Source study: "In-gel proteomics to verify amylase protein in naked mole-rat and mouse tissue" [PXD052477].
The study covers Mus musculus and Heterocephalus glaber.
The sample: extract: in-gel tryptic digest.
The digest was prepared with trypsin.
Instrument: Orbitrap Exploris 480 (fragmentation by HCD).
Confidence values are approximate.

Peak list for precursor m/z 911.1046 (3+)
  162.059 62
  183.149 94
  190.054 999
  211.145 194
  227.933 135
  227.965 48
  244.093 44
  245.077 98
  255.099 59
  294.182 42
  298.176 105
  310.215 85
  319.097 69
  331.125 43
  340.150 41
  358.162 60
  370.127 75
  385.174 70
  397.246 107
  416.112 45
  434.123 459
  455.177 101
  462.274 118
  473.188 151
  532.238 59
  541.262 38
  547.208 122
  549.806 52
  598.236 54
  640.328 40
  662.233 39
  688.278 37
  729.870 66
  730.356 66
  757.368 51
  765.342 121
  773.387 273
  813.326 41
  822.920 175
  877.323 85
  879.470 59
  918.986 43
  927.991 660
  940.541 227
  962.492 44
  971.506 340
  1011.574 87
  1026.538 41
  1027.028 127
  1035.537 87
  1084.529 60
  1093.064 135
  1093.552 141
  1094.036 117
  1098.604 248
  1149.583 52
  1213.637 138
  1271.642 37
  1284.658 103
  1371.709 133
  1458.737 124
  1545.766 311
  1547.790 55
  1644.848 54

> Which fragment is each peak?
ion	m/z
y2 +FK	294.182
y4 +PA	462.274
y8	940.541
y9 +A	1011.574
y10 +S	1098.604
y10^2+	549.806
y11 +D	1213.637
y12 +A	1284.658
y13 +S	1371.709
y14 +S	1458.737
y14^2+	729.870
y15 +S	1545.766
y15^2+	773.387
y16 +V	1644.848
y16^2+	822.920
y17^2+ +L	879.470
y18^2+ +P	927.991
y19^2+ +S	971.506
y20^2+ +Q	1035.537
y21^2+ +D	1093.064
y22^2+ +L	1149.583
y24^2+ +ED	1271.642
b1 +(ac)-M(ox)	190.054
b2 +E	319.097
b3 +D	434.123
b4 +L	547.208
b5 +D	662.233
b7 +QS	877.323
y18-H2O^2+	918.986
y19-H2O^2+	962.492
y20-H2O^2+	1026.538
y20-NH3^2+	1027.028
y21-NH3^2+	1084.529
b2-CH4SO	255.099
b3-CH4SO	370.127
b3-H2O	416.112
b5-CH4SO	598.236
b7-CH4SO	813.326
a1	162.059
PL-CO internal	183.149
PL internal	211.145
DQ internal	244.093
ED internal	245.077
SPL internal	298.176
PLV internal	310.215
DQS internal	331.125
EDL-H2O internal	340.150
EDL internal	358.162
SPLV internal	397.246
EDLD internal	473.188

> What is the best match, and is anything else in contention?
(ac)-M(ox)EDLDQSPLVSSSADSAPRPQPAFK - 99%

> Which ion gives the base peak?
m/z 190.054 is b1: the first residue (M), charge 1+.

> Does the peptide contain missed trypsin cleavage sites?
No missed cleavages.

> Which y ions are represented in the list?
y2, y4, y8, y9, y10, y11, y12, y13, y14, y15, y16, y17, y18, y19, y20, y21, y22 and y24.